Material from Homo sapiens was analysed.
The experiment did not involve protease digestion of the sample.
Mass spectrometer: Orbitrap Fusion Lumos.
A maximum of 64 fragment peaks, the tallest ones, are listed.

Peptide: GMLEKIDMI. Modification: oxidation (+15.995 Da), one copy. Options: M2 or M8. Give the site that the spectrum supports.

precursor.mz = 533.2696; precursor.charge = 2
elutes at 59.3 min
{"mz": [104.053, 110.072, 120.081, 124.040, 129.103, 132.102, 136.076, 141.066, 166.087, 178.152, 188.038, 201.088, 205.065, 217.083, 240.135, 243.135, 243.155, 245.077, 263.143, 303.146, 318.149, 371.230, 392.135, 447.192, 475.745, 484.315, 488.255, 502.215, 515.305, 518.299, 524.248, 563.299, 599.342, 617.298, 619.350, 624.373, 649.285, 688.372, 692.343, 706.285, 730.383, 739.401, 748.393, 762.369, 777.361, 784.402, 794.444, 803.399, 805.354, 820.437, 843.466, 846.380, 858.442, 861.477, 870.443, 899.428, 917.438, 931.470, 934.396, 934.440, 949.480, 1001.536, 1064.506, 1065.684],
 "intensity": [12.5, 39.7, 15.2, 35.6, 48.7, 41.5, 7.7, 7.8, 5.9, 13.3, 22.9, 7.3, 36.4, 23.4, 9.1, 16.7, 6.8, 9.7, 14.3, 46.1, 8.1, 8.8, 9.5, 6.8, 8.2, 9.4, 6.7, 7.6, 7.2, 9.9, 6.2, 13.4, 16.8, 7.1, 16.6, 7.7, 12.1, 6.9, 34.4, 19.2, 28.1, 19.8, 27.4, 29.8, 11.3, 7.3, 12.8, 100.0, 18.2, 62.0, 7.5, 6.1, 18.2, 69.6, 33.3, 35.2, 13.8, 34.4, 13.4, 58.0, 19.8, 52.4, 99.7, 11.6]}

The site is M2, and the peptide is written GM(ox)LEKIDMI. Checked against b2 at 205.065, b7 at 803.399 and y7 at 861.477: M2 fits, no fit for M8.

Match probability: 0.99
Fragment matches:
y1: 132.10
y2: 263.14
y5: 619.35
y6: 748.39
y7: 861.48
b2: 205.07
b3: 318.15
b4: 447.19
b6: 688.37
b7: 803.40
b8: 934.44
y6-H2O: 730.38
y7-H2O: 843.47
b2-CH4SO: 141.07
b6-CH4SO: 624.37
b7-CH4SO: 739.40
b8-CH4SO: 870.44
internal-LEK: 371.23
internal-LEKI: 484.32
internal-KIDM: 488.26
immonium M: 104.05
Likely co-fragmented peptide: DEKEFIHF (2+), giving y1 166.09, b2 245.08, y2 303.15, b4 502.22, y4 563.30, b5 649.29, y5 692.34, b6 762.37, y6 820.44, b7 899.43, y7 949.48